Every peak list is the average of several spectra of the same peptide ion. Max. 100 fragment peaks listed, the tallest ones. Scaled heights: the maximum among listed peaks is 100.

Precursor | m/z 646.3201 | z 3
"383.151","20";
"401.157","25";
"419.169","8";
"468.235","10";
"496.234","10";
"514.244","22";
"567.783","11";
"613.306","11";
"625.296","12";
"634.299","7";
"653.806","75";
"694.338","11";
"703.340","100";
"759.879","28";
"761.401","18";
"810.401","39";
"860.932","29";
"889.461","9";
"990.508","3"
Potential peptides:
#1 ESTTIVGDGSTQEEVTKR [very high]
Modifications: none; Cleavages seen: 10 of 17; Order not fixed by the main ion series: E1-S2, G9-S10, E13-R18
Explained peaks:
  761.401 y(6)
  889.461 y(7) +Q
  990.508 y(8) +T
  567.783 y(10)++ +GS
  625.296 y(11)++ +D
  653.806 y(12)++ +G
  703.340 y(13)++ +V
  759.879 y(14)++ +I
  810.401 y(15)++ +T
  860.932 y(16)++ +T
  419.169 b(4)
  694.338 y(13)-H2O++
  401.157 b(4)-H2O
  514.244 b(5)-H2O
  613.306 b(6)-H2O

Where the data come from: The sample material stems from Zea mays. Fragmentation method: CID.